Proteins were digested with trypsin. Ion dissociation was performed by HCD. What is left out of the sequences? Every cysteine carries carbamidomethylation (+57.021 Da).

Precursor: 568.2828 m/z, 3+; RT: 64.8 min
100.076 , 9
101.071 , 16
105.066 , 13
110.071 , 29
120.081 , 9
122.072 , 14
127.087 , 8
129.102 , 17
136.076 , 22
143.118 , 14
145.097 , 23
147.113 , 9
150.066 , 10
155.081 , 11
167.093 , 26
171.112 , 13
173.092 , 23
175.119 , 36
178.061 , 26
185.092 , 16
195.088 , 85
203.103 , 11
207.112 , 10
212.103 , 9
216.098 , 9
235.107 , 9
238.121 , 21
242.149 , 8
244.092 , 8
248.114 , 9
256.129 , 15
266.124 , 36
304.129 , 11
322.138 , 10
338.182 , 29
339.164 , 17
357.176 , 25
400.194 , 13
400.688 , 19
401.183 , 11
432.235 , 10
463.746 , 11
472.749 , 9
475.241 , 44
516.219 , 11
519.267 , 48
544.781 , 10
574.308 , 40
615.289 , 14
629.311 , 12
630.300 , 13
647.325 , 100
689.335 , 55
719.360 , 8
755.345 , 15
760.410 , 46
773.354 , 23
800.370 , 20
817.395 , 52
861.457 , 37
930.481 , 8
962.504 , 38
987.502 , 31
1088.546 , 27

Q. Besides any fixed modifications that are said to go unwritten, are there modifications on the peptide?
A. Modifications to report: none.

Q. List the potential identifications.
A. {"GHAYSVTGLQDVHYR": "firm"}

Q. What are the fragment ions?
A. 195.088 is b2, 689.335 is y5, 817.395 is y6, 475.241 is y3, 574.308 is y4, 175.119 is y1, 266.124 is b3, 987.502 is y8, 110.071 is imm. H, 338.182 is y2, 1088.546 is y9, 167.093 is a2, 357.176 is internal LQD, 773.354 is b8, 136.076 is imm. Y, 238.121 is y3++, 800.370 is y6-NH3, 400.688 is y6-NH3++, 101.071 is imm. Q, 755.345 is b8-H2O, 615.289 is b6, 143.118 is internal GL-CO, 400.194 is y6-H2O++, 171.112 is internal GL, 629.311 is y11-NH3++, 516.219 is b5, 304.129 is internal AYS-H2O, 207.112 is internal AY-CO, 322.138 is internal AYS, 544.781 is y9++, 216.098 is internal QD-CO, 235.107 is internal AY, 248.114 is b3-H2O, 242.149 is internal LQ, 930.481 is y7, 719.360 is y12++, 244.092 is internal QD

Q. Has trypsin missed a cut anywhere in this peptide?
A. No missed cleavages.

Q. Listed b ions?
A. b2, b3, b5, b6 and b8.

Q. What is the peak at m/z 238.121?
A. The ion at m/z 238.121 is y3++, corresponding to the last 3 residues (HYR), charge 2+.

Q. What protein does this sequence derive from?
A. Calpain-11 (CAPN11, Q9UMQ6), residues 295 to 309.